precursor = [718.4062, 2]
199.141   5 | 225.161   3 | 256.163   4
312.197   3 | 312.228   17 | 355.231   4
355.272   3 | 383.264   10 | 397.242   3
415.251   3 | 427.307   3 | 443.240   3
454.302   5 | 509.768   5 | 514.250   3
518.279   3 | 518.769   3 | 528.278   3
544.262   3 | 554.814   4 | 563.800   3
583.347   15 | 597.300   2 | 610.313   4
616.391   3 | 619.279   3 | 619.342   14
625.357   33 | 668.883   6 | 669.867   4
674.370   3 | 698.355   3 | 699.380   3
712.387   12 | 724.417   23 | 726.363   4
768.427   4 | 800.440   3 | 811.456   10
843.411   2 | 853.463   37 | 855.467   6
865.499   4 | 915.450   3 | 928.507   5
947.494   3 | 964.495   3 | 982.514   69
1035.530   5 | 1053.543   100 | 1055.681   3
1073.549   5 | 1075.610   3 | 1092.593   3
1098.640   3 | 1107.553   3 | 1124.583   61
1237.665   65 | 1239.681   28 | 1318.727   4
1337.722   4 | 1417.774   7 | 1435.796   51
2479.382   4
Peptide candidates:
* VVLAAEEVK[+86.0368]TYK [85%]
* VVLAAEEVKTYK[+86.0368] [5%]
Localization is not certain.
PTMs: hydroxyisobutyrylation on K9; Elemental formula: C66H110N14O21; Calculated monoisotopic mass: 1434.7970 Da; Mass error: +0.6 ppm; Cleavages seen: 8 of 11; Protein: Transport and Golgi organization protein 1 homolog (Mia3, Q8BI84); Location: 1586-1597; Species: Mus musculus; Neutral mass: 1434.798 Da
Marked peaks for the leading candidate: 199.14 = b2+; 312.23 = b3+; 355.23 = internal VLAA; 355.27 = a4+; 383.26 = b4+; 397.24 = internal VK[+86.0368]T-H2O; 415.25 = internal VK[+86.0368]T; 454.30 = b5+; 518.28 = y8-H2O++; 518.77 = y8-NH3++; 554.81 = b10-H2O++; 583.35 = b6+; 619.34 = y10++; 625.36 = y4+; 668.88 = y11++; 712.39 = b7+; 724.42 = y5+; 811.46 = b8+; 853.46 = y6+; 964.50 = y7-H2O+; 982.51 = y7+; 1035.53 = y8-H2O+; 1053.54 = y8+; 1107.55 = y9-NH3+; 1124.58 = y9+; 1237.67 = y10+; 1318.73 = y11-H2O+; 1435.80 = prec+

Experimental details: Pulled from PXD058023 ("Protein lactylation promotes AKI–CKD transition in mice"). Sample: Mus musculus. The sample: material: kidney. The peptides come from proteins digested with trypsin. Instrument for these spectra: timsTOF Pro. Processing: isotope clusters collapsed and converted to charge 1; other peaks left as measured.